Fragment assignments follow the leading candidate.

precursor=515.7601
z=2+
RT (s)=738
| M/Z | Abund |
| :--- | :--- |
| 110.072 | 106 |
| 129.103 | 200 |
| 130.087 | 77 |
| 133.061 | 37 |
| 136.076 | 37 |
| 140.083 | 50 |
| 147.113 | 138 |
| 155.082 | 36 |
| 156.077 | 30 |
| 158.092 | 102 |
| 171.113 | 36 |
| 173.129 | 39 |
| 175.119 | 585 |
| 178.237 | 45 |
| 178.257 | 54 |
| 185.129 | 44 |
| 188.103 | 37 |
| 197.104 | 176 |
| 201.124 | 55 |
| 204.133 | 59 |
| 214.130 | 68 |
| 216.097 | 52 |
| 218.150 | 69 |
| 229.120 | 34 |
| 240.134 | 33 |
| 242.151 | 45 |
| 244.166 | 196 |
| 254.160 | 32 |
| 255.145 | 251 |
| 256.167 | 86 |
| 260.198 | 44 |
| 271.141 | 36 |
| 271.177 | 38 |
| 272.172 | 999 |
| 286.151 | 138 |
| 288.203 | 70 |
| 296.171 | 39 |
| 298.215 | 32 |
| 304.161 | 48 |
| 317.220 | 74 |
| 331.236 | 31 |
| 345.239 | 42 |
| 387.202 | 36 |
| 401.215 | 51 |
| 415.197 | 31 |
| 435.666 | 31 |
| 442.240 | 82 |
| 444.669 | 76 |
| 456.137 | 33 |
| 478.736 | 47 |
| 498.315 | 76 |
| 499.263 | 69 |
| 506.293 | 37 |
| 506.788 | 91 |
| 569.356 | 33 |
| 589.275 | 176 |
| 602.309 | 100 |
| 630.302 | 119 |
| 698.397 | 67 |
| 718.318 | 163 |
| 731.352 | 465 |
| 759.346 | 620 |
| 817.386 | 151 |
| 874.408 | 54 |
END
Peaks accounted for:
* 175.12 = y1 +R
* 272.17 = y2 +P
* 401.22 = y3 +E
* 589.28 = y5 +GM
* 718.32 = y6 +E
* 817.39 = y7 +V
* 214.13 = b2 +GR
* 442.24 = b4 +VE
* 499.26 = b5 +G
* 630.30 = b6 +M
* 759.35 = b7 +E
* 158.09 = y1-NH3
* 254.16 = y2-H2O
* 255.15 = y2-NH3
* 478.74 = y8-NH3++
* 197.10 = b2-NH3
* 296.17 = b3-NH3
* 602.31 = a6
* 731.35 = a7
* 201.12 = internal VE-CO
* 229.12 = internal VE
Leading candidate: GRVEGMEPR 0.99
Formula: C41H71N15O14S
Cleavages seen: 7 of 8
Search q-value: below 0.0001
Precursor neutral mass: 1029.506 Da

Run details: Source organism: Moorella thermoacetica ATCC 39073. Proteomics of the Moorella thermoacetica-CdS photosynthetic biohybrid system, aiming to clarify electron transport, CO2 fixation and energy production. Sample details: strain: ATCC 39073. Proteins were proteolysed with trypsin. MS2 spectra: HCD, acquired on Orbitrap Fusion Lumos.